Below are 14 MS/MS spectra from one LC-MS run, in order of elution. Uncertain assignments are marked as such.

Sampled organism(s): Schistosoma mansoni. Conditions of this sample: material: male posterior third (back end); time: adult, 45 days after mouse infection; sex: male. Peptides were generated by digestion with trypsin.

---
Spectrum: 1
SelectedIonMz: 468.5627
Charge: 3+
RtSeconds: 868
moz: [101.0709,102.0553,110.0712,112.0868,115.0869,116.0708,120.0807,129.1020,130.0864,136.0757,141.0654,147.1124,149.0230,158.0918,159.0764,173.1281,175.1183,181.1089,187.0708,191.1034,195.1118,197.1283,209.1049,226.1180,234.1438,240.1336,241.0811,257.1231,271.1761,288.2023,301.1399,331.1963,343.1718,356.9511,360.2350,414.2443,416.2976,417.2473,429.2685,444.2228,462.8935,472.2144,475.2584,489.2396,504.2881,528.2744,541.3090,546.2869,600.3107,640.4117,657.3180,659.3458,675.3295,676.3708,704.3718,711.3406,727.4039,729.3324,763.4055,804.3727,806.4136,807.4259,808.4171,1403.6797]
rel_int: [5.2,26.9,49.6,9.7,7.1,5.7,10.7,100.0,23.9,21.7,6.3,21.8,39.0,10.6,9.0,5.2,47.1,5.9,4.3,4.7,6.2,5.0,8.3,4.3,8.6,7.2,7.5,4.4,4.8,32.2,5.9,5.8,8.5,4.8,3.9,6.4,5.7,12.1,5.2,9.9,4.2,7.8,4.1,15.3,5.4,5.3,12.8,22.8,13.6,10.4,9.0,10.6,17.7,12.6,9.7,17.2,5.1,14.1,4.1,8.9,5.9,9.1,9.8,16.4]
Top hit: GEREKEEEEIR (0.99)
Molecular formula: C56H94N18O24
Order not shown by the fragments: G1-E2
Peak assignments: imm. E = 102.0553; imm. R-NH3 = 112.0868; y1-NH3+ = 158.0918; a2+ = 159.0764; y1+ = 175.1183; b2+ = 187.0708; y2-NH3+ = 271.1761; y2+ = 288.2023; b3+ = 343.1718; internal-REK = 414.2443; y3+ = 417.2473; a4+ = 444.2228; b4+ = 472.2144; y4-H2O+ = 528.2744; y4+ = 546.2869; b5+ = 600.3107; y5-H2O+ = 657.3180; y5+ = 675.3295; b6-H2O+ = 711.3406; y6+ = 804.3727; precursor+ = 1403.6797

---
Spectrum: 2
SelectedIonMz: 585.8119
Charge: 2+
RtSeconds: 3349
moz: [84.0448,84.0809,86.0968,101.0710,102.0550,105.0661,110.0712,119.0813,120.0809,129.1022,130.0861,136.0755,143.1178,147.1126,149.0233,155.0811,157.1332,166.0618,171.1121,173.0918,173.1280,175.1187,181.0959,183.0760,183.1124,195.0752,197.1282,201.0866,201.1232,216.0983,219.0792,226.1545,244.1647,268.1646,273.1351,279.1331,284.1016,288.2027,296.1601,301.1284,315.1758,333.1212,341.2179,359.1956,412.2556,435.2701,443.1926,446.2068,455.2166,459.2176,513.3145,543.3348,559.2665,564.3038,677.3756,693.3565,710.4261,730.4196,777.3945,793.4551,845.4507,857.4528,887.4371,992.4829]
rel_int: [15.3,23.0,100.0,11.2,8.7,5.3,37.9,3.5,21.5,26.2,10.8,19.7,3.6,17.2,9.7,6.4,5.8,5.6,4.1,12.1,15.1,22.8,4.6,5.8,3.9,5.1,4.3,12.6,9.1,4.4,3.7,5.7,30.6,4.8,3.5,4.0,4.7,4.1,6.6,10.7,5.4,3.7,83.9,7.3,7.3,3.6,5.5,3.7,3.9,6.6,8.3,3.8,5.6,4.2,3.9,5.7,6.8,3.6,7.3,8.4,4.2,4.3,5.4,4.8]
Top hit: EAIM[Oxidation]ANLAPPK (0.99)
Molecular formula: C51H87N13O16S
Order not shown by the fragments: E1-A2, M4-L7
Peak assignments: imm. E-H2O = 84.0448; imm. K-NH3 = 84.0809; imm. L/I = 86.0968; a1+ = 102.0550; y1-H2O+ = 129.1022; y1-NH3+ = 130.0861; y1+ = 147.1126; a2+ = 173.0918; b2-H2O+ = 183.0760; b2+ = 201.0866; internal-M[Oxidation]A = 219.0792; y2-H2O+ = 226.1545; y2+ = 244.1647; b3-H2O+ = 296.1601; internal-M[Oxidation]AN = 333.1212; y3+ = 341.2179; y4+ = 412.2556; b4-H2O+ = 443.1926; internal-IM[Oxidation]AN = 446.2068; y8-CH4SO+ = 793.4551; y8+ = 857.4528

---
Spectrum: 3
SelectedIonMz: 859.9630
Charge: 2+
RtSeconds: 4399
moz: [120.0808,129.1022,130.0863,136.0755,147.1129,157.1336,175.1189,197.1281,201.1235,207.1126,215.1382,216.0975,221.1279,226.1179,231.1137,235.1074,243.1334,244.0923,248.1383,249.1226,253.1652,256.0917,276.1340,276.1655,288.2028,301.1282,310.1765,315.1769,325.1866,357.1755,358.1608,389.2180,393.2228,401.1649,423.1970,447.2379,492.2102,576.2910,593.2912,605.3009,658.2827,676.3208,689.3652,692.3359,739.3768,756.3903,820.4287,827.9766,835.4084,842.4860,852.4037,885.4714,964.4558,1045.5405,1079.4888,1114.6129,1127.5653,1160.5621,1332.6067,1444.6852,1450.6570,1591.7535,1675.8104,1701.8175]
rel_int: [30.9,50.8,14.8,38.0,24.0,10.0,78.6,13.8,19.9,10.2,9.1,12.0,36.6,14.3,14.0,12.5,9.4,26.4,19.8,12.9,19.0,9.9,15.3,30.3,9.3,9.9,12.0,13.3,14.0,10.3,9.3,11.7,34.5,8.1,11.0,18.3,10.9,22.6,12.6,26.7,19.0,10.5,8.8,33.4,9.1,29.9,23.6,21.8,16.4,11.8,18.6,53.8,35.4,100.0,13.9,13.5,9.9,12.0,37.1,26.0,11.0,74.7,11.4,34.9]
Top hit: TFNELTKPVIEHYK (0.99)
Molecular formula: C80H123N19O23
Order not shown by the fragments: T1-F2, N3-E4, T6-K7, P8-V9, I10-E11
Peak assignments: imm. F = 120.0808; y1-H2O+ = 129.1022; y1-NH3+ = 130.0863; imm. Y = 136.0755; y1+ = 147.1129; a2+ = 221.1279; b2-H2O+ = 231.1137; b2+ = 249.1226; y2+ = 310.1765; internal-NEL = 357.1755; y3+ = 447.2379; b4+ = 492.2102; b5+ = 605.3009; y5+ = 689.3652; internal-PVIEHY = 739.3768; y7+ = 885.4714; y9+ = 1114.6129

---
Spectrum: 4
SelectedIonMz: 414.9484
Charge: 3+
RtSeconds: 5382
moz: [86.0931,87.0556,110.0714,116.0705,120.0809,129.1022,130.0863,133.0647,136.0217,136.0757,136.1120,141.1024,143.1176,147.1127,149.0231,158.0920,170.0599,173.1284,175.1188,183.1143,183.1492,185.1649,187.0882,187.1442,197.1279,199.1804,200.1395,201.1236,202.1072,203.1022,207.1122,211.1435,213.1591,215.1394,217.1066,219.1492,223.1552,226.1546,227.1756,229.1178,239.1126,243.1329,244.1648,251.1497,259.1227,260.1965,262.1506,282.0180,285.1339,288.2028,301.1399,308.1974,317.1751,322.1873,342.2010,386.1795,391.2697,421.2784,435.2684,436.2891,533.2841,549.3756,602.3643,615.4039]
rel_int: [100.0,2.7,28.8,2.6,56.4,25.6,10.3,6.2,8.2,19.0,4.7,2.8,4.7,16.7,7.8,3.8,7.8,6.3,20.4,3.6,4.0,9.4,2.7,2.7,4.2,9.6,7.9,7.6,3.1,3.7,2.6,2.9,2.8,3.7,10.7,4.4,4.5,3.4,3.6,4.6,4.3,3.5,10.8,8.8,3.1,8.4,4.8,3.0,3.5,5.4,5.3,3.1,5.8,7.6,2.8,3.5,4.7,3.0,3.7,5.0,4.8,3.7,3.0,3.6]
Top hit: KPPLLLALHLK (0.90)
Molecular formula: C61H107N15O12
Order not shown by the fragments: K1-P2, P3-L4, L6-H9
Peak assignments: imm. H = 110.0714; y1-H2O+ = 129.1022; y1-NH3+ = 130.0863; y1+ = 147.1127; b2+ = 226.1546; y2+ = 260.1965; b4+ = 436.2891; b5+ = 549.3756

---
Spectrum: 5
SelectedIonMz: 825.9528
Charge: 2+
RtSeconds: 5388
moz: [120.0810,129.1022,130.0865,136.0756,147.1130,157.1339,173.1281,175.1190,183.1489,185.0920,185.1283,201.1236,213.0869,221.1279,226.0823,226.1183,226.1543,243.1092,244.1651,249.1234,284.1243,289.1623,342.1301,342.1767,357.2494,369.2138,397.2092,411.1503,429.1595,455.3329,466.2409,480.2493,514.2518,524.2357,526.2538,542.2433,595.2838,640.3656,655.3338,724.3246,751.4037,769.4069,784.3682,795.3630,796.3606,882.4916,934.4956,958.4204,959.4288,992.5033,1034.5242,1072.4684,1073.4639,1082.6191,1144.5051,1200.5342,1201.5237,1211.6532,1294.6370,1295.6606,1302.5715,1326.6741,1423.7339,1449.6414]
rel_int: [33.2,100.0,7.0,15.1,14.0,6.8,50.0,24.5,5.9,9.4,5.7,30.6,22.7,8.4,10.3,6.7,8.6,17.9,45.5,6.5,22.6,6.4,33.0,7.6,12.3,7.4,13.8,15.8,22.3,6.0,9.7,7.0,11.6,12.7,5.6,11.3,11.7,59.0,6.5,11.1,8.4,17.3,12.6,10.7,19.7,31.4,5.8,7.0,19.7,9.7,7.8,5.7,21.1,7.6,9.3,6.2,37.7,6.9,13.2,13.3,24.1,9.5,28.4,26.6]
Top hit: VKPDESILEPADLPK (0.99)
Molecular formula: C74H123N17O25
Order not shown by the fragments: V1-K2, S6-I7, P10-D12
Peak assignments: y1-H2O+ = 129.1022; y1-NH3+ = 130.0865; y1+ = 147.1130; y2-H2O+ = 226.1543; y2+ = 244.1651; internal-PAD = 284.1243; internal-PDE = 342.1301; y3+ = 357.2494; internal-PADL = 397.2092; internal-PDES = 429.1595; internal-PDESI = 542.2433; y6+ = 640.3656; y12-NH3++ = 655.3338; b7-H2O+ = 751.4037; b7+ = 769.4069; b8+ = 882.4916; y10+ = 1082.6191; y11+ = 1211.6532; b12+ = 1294.6370; y12+ = 1326.6741; y13+ = 1423.7339

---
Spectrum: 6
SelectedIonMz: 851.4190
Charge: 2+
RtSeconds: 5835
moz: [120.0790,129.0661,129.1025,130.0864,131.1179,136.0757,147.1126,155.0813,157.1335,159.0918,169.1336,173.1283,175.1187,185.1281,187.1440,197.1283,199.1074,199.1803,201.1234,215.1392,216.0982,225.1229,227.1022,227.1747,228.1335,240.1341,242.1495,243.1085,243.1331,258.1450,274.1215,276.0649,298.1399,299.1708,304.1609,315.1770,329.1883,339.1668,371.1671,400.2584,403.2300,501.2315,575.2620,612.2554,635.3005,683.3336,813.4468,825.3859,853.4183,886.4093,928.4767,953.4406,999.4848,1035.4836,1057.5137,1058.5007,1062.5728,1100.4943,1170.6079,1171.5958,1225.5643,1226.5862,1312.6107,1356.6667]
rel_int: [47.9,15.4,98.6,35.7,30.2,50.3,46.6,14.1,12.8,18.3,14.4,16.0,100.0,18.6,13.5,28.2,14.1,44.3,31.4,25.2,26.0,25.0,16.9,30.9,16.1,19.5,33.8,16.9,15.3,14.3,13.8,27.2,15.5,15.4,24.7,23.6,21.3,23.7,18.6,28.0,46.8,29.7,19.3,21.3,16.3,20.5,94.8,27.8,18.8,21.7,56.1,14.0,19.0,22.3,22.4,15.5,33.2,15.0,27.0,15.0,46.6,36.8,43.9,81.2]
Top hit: DC[Carbamidomethyl]LNHPAFGEISTLK (0.60); or none of these (0.40)
Peak assignments: imm. F = 120.0790; y1-H2O+ = 129.1025; y1-NH3+ = 130.0864; y1+ = 147.1126; b2+ = 276.0649; y10+ = 1062.5728

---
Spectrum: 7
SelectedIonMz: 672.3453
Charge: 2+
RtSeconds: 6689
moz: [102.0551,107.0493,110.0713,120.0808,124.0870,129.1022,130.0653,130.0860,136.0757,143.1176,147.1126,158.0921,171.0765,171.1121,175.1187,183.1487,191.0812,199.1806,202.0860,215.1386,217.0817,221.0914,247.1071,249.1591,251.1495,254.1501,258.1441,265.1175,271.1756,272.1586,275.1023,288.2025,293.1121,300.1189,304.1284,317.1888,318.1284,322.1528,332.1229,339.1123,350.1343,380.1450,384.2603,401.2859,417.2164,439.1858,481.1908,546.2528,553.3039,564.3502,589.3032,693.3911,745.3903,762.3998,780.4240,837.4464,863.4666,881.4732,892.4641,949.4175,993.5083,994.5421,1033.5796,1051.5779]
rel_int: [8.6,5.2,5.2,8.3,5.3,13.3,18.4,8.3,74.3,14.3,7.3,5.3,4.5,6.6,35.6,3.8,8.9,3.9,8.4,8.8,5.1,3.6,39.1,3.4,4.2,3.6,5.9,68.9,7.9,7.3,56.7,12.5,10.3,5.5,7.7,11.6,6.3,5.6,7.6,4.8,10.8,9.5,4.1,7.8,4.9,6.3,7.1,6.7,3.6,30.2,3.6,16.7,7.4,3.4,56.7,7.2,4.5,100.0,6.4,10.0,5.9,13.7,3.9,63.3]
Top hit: EYGLTSEYILR (0.99)
Molecular formula: C61H94N14O20
Order not shown by the fragments: E1-Y2
Peak assignments: a1+ = 102.0551; imm. Y = 136.0757; internal-GL-CO = 143.1176; y1-NH3+ = 158.0921; internal-GL = 171.1121; y1+ = 175.1187; internal-LT = 215.1386; internal-SE = 217.0817; internal-YG = 221.0914; internal-GLT-H2O = 254.1501; a2+ = 265.1175; y2-NH3+ = 271.1756; internal-GLT = 272.1586; b2-H2O+ = 275.1023; y2+ = 288.2025; b2+ = 293.1121; internal-TSE-H2O = 300.1189; internal-TSE = 318.1284; b3-H2O+ = 332.1229; b3+ = 350.1343; internal-SEY = 380.1450; y3-NH3+ = 384.2603; y3+ = 401.2859; internal-TSEY = 481.1908; b5-H2O+ = 546.2528; y4+ = 564.3502; y5+ = 693.3911; y6+ = 780.4240; y7-H2O+ = 863.4666; y7+ = 881.4732; y9+ = 1051.5779

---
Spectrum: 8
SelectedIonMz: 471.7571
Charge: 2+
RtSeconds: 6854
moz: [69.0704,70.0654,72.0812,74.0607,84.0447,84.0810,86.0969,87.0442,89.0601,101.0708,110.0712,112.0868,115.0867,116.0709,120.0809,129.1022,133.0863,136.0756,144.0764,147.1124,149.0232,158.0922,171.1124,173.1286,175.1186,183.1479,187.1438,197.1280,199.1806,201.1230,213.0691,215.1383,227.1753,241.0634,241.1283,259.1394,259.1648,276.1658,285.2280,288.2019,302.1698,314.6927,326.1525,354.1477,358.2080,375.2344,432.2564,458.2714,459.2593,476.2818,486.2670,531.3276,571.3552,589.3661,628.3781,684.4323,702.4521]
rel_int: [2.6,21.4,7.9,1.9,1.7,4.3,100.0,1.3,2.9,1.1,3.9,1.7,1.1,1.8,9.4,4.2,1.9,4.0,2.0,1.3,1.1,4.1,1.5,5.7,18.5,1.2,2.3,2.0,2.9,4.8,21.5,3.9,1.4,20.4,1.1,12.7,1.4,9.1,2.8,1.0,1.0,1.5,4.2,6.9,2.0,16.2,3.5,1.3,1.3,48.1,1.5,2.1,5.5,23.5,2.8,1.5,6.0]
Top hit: ITDHTSLR (0.90)
Molecular formula: C39H67N13O14
Order not shown by the fragments: I1-T2, D3-H4
Peak assignments: imm. T = 74.0607; imm. L/I = 86.0969; imm. H = 110.0712; imm. R-NH3 = 112.0868; y1-NH3+ = 158.0922; internal-SL-CO = 173.1286; y1+ = 175.1186; a2+ = 187.1438; b2-H2O+ = 197.1280; internal-SL = 201.1230; b2+ = 215.1383; y2+ = 288.2019; a3+ = 302.1698; y3-NH3+ = 358.2080; y3+ = 375.2344; y4-H2O+ = 458.2714; y4-NH3+ = 459.2593; y4+ = 476.2818

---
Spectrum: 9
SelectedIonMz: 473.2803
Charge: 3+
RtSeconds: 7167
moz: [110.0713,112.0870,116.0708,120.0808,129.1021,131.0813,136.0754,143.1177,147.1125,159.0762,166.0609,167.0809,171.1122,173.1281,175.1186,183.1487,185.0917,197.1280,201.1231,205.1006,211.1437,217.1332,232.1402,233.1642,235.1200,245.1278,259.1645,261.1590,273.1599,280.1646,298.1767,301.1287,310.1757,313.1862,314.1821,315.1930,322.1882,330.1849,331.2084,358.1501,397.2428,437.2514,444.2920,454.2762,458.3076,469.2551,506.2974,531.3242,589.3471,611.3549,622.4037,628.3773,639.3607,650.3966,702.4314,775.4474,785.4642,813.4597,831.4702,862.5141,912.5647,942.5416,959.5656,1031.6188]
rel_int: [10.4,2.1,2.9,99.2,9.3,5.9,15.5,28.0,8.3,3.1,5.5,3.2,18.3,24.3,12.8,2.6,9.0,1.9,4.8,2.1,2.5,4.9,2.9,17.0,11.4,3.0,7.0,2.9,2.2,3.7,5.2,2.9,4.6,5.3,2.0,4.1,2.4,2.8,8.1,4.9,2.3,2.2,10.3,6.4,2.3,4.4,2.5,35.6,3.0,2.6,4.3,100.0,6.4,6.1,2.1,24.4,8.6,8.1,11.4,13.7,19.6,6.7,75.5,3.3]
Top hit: SAIPHPLIMGIIR (0.90)
Molecular formula: C65H112N18O15S
Order not shown by the fragments: S1-A2, I3-H5, P6-L7, G10-I12
Peak assignments: imm. H = 110.0713; imm. R-NH3 = 112.0870; a2+ = 131.0813; b2+ = 159.0762; y1+ = 175.1186; y4+ = 458.3076; y5+ = 589.3471; y6+ = 702.4314; y8+ = 912.5647

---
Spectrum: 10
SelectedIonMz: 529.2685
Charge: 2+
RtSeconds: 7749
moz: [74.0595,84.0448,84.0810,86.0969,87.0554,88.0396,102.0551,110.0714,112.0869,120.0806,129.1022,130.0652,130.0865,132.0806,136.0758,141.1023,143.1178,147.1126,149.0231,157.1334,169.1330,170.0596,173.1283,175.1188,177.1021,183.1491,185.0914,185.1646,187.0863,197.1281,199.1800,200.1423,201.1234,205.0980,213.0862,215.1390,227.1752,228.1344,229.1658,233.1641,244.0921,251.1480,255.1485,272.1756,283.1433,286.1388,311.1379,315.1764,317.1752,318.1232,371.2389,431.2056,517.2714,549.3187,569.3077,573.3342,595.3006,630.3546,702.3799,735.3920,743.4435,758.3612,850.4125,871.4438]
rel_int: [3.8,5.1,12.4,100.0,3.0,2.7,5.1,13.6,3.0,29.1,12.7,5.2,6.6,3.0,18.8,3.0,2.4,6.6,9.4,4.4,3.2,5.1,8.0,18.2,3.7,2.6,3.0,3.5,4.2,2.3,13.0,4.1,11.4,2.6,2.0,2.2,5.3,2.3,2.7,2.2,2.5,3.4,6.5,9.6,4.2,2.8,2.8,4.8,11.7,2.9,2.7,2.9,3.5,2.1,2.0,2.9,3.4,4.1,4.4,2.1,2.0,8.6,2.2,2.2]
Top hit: WIYFLC[Carbamidomethyl]R (0.99)
Molecular formula: C52H72N12O10S
Order not shown by the fragments: F4-C6
Peak assignments: imm. L/I = 86.0969; imm. R-NH3 = 112.0869; imm. F = 120.0806; imm. Y = 136.0758; y1+ = 175.1188; a2+ = 272.1756; internal-YF-CO = 283.1433; internal-YF = 311.1379; y2-NH3+ = 318.1232; y3-NH3+ = 431.2056; y4+ = 595.3006; y5+ = 758.3612; y6+ = 871.4438

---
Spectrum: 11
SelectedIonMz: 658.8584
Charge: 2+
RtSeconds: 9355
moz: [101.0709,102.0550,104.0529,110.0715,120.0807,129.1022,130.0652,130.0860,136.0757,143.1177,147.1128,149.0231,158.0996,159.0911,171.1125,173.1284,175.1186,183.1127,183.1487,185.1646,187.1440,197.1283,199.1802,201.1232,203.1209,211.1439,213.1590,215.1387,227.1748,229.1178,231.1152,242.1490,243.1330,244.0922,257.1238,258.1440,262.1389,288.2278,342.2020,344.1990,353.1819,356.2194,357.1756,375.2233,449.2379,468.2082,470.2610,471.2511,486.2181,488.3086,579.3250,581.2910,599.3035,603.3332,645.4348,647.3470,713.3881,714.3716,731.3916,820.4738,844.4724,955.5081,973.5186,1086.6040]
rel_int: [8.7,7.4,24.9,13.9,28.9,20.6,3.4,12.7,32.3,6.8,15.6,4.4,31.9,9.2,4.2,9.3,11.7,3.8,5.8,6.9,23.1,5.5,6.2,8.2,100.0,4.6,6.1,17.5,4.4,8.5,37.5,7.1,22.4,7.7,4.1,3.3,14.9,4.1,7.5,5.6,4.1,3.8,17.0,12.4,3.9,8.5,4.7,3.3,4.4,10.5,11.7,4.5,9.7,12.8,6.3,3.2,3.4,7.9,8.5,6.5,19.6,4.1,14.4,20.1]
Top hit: MVLELQDLLDK (0.99)
Molecular formula: C58H101N13O19S
Order not shown by the fragments: M1-V2
Peak assignments: imm. Q = 101.0709; imm. E = 102.0550; imm. M = 104.0529; y1-H2O+ = 129.1022; y1-NH3+ = 130.0860; y1+ = 147.1128; internal-VL-CO = 185.1646; internal-LL-CO = 199.1802; internal-DL-CO = 201.1232; a2+ = 203.1209; internal-VL = 213.1590; internal-LE-CO = 215.1387; internal-LL = 227.1748; internal-DL = 229.1178; b2+ = 231.1152; internal-LQ = 242.1490; internal-LE = 243.1330; internal-QD = 244.0922; y2+ = 262.1389; internal-VLE = 342.2020; b3+ = 344.1990; internal-LEL = 356.2194; internal-LQD = 357.1756; y3+ = 375.2233; internal-LQDL = 470.2610; internal-ELQD = 486.2181; y4+ = 488.3086; y5+ = 603.3332; y6-H2O+ = 713.3881; y6+ = 731.3916; y7+ = 844.4724; y8-H2O+ = 955.5081; y8+ = 973.5186; y9+ = 1086.6040

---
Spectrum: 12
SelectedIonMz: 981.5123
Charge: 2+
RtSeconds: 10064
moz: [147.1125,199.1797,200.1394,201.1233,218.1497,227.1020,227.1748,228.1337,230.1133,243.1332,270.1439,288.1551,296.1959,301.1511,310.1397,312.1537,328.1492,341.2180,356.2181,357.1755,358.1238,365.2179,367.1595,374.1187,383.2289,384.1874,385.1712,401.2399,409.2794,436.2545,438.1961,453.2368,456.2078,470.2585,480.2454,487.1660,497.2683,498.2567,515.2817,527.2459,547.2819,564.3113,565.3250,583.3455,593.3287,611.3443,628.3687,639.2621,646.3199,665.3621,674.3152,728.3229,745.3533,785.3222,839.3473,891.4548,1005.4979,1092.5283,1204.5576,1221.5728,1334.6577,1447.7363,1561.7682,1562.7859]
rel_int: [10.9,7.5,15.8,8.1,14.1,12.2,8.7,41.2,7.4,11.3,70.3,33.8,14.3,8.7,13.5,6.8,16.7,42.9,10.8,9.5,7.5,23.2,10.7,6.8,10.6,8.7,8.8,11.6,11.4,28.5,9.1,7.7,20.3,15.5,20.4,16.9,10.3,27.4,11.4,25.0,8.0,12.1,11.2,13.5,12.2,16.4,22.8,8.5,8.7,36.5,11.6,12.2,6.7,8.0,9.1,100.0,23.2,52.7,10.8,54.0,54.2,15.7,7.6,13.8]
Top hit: SSILNLLESNPETQAFAK (0.99)
Molecular formula: C86H140N22O30
Order not shown by the fragments: S1-I3, P11-E12
Peak assignments: y1+ = 147.1125; internal-IL-CO = 199.1797; y2-H2O+ = 200.1394; y2-NH3+ = 201.1233; y2+ = 218.1497; internal-PE = 227.1020; internal-IL = 227.1748; internal-LN = 228.1337; internal-TQ = 230.1133; internal-LE = 243.1332; b3-H2O+ = 270.1439; b3+ = 288.1551; internal-TQA = 301.1511; internal-PET-H2O = 310.1397; internal-PET = 328.1492; internal-ILN = 341.2180; internal-LLE = 356.2181; y3+ = 365.2179; b4-H2O+ = 383.2289; b4+ = 401.2399; y4+ = 436.2545; internal-PETQ = 456.2078; internal-NLLE = 470.2585; b5-H2O+ = 497.2683; b5-NH3+ = 498.2567; b5+ = 515.2817; internal-PETQA = 527.2459; y5-NH3+ = 547.2819; y5+ = 564.3113; b6-NH3+ = 611.3443; b6+ = 628.3687; y6+ = 665.3621; internal-PETQAF = 674.3152; y8+ = 891.4548; y9+ = 1005.4979; y10+ = 1092.5283; y11+ = 1221.5728; y12+ = 1334.6577; y13+ = 1447.7363

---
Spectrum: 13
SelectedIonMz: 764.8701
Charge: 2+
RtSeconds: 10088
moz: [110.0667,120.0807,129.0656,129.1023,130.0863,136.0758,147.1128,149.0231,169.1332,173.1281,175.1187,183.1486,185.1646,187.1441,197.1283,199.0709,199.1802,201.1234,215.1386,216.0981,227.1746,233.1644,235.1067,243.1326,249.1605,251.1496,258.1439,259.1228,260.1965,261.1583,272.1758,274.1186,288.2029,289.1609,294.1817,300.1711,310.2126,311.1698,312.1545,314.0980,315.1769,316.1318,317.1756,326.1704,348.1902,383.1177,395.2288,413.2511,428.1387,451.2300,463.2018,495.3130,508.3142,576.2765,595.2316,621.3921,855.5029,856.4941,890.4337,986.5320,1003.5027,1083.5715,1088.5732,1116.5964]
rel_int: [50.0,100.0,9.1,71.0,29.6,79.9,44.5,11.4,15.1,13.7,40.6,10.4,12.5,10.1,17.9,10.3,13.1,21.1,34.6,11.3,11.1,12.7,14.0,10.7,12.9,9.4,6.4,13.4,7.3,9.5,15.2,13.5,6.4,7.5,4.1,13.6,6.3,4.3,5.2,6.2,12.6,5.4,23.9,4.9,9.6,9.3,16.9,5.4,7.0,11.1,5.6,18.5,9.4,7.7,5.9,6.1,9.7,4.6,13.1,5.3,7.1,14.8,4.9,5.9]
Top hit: ESDNPMSFLLFTK (0.98)
Molecular formula: C69H105N15O22S
Order not shown by the fragments: E1-N4, S7-F8, F11-T12
Peak assignments: imm. F = 120.0807; y1-H2O+ = 129.1023; y1-NH3+ = 130.0863; y1+ = 147.1128; b2-H2O+ = 199.0709; b3-H2O+ = 314.0980; internal-PMS = 316.1318; internal-SFL = 348.1902; y3+ = 395.2288; b4-H2O+ = 428.1387; internal-PMSF = 463.2018; y4+ = 508.3142; y5+ = 621.3921; y7+ = 855.5029; y8+ = 986.5320; y9+ = 1083.5715

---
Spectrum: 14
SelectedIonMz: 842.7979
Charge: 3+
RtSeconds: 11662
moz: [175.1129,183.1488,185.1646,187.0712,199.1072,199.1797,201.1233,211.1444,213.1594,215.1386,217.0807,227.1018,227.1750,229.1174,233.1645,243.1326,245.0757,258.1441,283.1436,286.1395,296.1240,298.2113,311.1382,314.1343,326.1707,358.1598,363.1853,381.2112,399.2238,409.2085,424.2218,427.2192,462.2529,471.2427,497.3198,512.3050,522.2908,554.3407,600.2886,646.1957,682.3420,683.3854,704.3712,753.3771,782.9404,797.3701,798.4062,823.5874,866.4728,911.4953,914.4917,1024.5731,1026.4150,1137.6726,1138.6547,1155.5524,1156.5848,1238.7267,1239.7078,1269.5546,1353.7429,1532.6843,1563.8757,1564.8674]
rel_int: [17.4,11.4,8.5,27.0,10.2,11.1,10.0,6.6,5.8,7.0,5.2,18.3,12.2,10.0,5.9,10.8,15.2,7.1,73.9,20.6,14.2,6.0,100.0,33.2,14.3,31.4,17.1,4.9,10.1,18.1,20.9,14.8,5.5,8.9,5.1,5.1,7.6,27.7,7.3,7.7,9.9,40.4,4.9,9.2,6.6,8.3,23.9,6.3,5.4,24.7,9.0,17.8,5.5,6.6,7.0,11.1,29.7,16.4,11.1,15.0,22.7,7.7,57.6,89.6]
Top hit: YFILPESLPLDTLLIDEGPPKR (0.99)
Molecular formula: C119H188N26O34
Order not shown by the fragments: Y1-F2, L4-L8, P9-L10, P19-R22
Peak assignments: a2+ = 283.1436; internal-PES-H2O = 296.1240; b2+ = 311.1382; internal-PES = 314.1343; internal-PLD = 326.1707; internal-IDE = 358.1598; b3+ = 424.2218; internal-LPES = 427.2192; internal-LIDE = 471.2427; y4+ = 497.3198; y5+ = 554.3407; y6+ = 683.3854; y7+ = 798.4062; y8+ = 911.4953; y9+ = 1024.5731; y10+ = 1137.6726; y11+ = 1238.7267; y12+ = 1353.7429; y14+ = 1563.8757; y14+ iso1 = 1564.8674
Likely interfering peptide: DAVIDELLEYVDKDNDGYVSEK, 3+, precursor 843.73. Ions: b2+ = 187.0712; b3+ = 286.1395; y3+ = 363.1853; b4+ = 399.2238; y4+ = 462.2529; y6+ = 682.3420; y7+ = 797.3701; y11+ = 1269.5546